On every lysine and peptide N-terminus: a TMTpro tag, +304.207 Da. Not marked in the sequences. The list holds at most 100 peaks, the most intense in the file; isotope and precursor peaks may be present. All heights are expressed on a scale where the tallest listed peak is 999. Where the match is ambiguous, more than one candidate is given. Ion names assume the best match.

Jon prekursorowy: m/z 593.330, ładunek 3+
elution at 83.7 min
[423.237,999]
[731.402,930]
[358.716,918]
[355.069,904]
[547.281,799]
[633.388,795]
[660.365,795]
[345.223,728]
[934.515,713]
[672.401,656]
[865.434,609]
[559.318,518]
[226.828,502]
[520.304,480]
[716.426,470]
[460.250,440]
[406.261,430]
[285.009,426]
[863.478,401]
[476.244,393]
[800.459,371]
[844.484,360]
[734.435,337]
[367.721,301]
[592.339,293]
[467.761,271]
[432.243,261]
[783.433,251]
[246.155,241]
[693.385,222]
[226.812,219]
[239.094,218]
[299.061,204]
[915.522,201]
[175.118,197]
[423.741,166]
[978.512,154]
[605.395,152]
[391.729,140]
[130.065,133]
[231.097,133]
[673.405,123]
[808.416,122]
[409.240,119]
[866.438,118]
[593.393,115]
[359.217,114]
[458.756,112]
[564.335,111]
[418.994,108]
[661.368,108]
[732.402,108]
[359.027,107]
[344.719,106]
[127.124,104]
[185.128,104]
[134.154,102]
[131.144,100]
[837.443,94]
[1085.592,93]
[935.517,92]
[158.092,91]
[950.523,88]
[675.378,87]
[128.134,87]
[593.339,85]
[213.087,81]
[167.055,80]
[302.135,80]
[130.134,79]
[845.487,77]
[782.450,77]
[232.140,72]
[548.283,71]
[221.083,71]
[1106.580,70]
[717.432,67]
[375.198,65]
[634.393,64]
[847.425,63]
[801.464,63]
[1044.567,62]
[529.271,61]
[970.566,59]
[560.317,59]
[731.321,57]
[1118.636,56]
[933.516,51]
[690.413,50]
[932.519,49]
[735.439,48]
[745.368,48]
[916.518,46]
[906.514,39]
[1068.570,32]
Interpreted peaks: 175.118 y1 +R, 232.140 y2 +G, 345.223 y3 +L, 460.250 y4 +D, 559.318 y5 +V, 672.401 y6 +L, 800.459 y7 +Q, 970.566 y9 +GL, 1085.592 y10 +N(+0.98), 406.261 b1 +T, 693.385 b3 +WT, 808.416 b4 +N(+0.98), 865.434 b5 +G, 978.512 b6 +L, 1106.580 b7 +Q, 158.092 y1-NH3, 782.450 y7-H2O, 783.433 y7-NH3, 391.729 y7-H2O^2+, 1068.570 y10-NH3, 675.378 b3-H2O, 847.425 b5-H2O, 837.443 a5, 950.523 a6, 127.124 reporter, 128.134 reporter, 130.134 reporter, 131.144 reporter, 134.154 reporter, 560.317 y5 isotope, 673.405 y6 isotope, 801.464 y7 isotope, 866.438 b5 isotope
Ranking:
1. TWTN(+0.98)GLQLVDLGR - near certain, 99%
PTMs: deamidation on N4
Molecular formula: C73[13C]7H129N19[15N]2O24
Calculated monoisotopic mass: 1776.9695 Da
Explained intensity: 29%
Stretches of unproven order: W2-T3

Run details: Protein digestion was performed with trypsin. Data were collected on Orbitrap Fusion Lumos.